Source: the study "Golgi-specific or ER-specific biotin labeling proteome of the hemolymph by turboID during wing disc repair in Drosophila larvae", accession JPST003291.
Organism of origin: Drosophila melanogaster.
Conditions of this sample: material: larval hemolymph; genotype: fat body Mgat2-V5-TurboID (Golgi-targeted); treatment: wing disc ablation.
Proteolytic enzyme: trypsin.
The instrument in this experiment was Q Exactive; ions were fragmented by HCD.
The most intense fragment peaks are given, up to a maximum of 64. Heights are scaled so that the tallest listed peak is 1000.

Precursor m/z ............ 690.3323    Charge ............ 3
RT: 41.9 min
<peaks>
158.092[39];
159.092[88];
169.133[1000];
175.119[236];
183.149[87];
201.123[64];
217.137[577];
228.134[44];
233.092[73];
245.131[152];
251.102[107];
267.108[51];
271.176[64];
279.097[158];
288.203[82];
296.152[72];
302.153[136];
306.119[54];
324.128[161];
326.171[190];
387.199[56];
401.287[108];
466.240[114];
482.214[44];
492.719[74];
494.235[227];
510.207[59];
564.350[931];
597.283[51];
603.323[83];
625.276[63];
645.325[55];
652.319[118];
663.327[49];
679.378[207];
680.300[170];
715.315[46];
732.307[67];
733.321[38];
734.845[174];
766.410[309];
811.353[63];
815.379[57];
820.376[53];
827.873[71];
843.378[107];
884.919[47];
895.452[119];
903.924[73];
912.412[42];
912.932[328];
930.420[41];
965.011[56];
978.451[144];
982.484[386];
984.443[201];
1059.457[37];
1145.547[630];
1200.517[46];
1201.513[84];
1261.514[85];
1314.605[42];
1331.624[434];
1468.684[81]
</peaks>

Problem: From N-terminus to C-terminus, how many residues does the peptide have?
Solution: Peptide length = 17 residues.

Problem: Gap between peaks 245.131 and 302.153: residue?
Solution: A residue mass of 57.021, that of glycine (G), matches the observed gap of 57.022.

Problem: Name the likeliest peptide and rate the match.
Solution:
1. LMGLGEHWYSESN[+0.9840]YILR, 99%

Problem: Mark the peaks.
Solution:
| m/z | ion |
|---|---|
| 564.350 | y4+ |
| 1145.547 | y9+ |
| 217.137 | a2+ |
| 1331.624 | y10+ |
| 982.484 | y8+ |
| 912.932 | y15++ |
| 766.410 | y6+ |
| 175.119 | y1+ |
| 679.378 | y5+ |
| 734.845 | y11++ |
| 324.128 | int. GEH |
| 279.097 | int. N[+0.9840]Y |
| 245.131 | b2+ |
| 978.451 | y16++ |
| 302.153 | b3+ |
| 895.452 | y7+ |
| 401.287 | y3+ |
| 251.102 | int. YS |
| 159.092 | immonium W |
| 288.203 | y2+ |
| 1468.684 | y11+ |
| 233.092 | int. YS-H2O |
| 903.924 | y15-H2O++ |
| 827.873 | y13++ |
| 271.176 | y2-NH3+ |
| 510.207 | int. GEHW |
| 306.119 | int. GEH-H2O |
| 267.108 | int. EH |
| 228.134 | int. GLG |
| 1314.605 | y10-NH3+ |
| 158.092 | y1-NH3+ |